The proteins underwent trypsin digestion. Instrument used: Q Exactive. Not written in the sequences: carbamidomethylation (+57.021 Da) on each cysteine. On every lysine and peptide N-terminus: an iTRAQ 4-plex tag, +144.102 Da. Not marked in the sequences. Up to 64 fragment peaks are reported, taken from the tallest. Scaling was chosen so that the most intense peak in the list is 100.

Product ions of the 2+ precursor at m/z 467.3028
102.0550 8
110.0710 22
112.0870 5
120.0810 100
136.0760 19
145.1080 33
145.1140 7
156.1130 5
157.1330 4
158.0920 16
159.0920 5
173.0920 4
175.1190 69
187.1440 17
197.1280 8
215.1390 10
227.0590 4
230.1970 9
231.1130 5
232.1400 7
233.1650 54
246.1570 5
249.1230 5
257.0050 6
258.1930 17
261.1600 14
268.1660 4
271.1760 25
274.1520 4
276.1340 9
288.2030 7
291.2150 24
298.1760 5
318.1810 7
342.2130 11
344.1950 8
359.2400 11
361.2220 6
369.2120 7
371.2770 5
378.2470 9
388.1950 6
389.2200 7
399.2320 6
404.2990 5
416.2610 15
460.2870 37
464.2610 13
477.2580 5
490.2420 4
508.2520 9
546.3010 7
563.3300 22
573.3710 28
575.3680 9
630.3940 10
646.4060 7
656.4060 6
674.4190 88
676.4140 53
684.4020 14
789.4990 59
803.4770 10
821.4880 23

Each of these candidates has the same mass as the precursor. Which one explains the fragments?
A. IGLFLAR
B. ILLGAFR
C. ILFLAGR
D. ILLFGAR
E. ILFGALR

ILFGALR, listed as E.

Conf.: 0.99
Assigned peaks:
112.0870 → immonium R-NH3
120.0810 → immonium F
145.1080 → intact tag
158.0920 → y1-NH3
175.1190 → y1
230.1970 → a1
258.1930 → b1
271.1760 → y2-NH3
276.1340 → int(FGA)
288.2030 → y2
318.1810 → int(LFG)
342.2130 → y3-NH3
359.2400 → y3
371.2770 → b2
389.2200 → int(LFGA)
399.2320 → y4-NH3
416.2610 → y4
546.3010 → y5-NH3
563.3300 → y5
575.3680 → b4
646.4060 → b5
676.4140 → y6